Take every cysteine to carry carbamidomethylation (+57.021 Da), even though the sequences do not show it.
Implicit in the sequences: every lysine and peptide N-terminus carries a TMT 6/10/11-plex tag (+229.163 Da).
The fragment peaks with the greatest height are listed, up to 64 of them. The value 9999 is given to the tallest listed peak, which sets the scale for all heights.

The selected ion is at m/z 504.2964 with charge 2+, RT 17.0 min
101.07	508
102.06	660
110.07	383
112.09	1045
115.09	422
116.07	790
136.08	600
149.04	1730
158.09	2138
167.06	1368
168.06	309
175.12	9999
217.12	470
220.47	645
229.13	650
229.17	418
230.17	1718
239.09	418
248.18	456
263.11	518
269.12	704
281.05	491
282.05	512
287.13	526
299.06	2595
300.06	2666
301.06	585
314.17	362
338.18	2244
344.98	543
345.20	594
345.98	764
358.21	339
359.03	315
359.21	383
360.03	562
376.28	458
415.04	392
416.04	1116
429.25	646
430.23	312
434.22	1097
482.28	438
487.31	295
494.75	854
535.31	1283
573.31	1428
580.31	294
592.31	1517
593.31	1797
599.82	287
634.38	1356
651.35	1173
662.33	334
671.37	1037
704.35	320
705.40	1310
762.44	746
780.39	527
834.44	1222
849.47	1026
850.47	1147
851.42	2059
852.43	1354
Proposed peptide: GTFVQAR
Probability: 90%
Alternatives: none found
Chemical formula: C42[13C]4H75N12[15N]O12 | Calculated mass: 1006.5763 Da | Cleavages seen: 4 of 6 | Protein's organism: Oceanidesulfovibrio marinus | Observed mass: 1006.578 Da | Stretches of unproven order: G1-F3
Ions assigned:
101.07	immonium Q
112.09	immonium R-NH3
158.09	y1-NH3
175.12	y1
229.13	y2-NH3
230.17	whole tag
535.31	b3
634.38	b4
762.44	b5

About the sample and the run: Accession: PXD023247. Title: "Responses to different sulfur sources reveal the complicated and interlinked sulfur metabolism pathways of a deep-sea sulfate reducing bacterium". Source organism: Oceanidesulfovibrio marinus. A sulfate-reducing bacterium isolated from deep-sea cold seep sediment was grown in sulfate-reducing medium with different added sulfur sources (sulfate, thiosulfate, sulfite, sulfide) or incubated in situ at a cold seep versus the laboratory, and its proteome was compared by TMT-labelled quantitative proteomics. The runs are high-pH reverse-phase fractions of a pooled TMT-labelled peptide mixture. Sample details: run type: fraction series; strain: CS1; material: cells. The protease used was trypsin. The measurements used Q Exactive Plus as the mass spectrometer and HCD for fragmentation.